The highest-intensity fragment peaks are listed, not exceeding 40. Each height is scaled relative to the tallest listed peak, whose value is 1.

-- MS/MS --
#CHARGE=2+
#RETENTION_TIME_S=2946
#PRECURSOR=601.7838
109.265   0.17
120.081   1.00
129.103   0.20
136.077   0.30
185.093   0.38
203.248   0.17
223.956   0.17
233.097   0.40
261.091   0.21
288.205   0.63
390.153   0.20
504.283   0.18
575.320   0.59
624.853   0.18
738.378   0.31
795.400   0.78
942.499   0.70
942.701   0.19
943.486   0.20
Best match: EMFGYATDLR
Probability: 99%
Calculated monoisotopic mass: 1201.5438 Da; Precursor mass error: +7.7 ppm; Explained intensity: 66%; Backbone bonds with an ion: 6 of 9; Protein match: Elongation factor G (fusA, A0A8S0W1Y7); Location: 649-658; Taxon: Acididesulfobacillus acetoxydans; Neutral mass: 1201.553 Da
Annotated peaks: immonium F at 120.081 | immonium Y at 136.077 | a2 at 233.097 | b2 at 261.091 | y2 at 288.205 | b3-H2O at 390.153 | y4 at 504.283 | y5 at 575.320 | y6 at 738.378 | y7 at 795.400

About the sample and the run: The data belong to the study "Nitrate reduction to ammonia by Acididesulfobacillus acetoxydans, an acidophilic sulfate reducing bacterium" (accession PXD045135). The sample analysed here came from Acididesulfobacillus acetoxydans. Enzyme: trypsin. Note that the data were acquired on Orbitrap Exploris 480 with HCD fragmentation.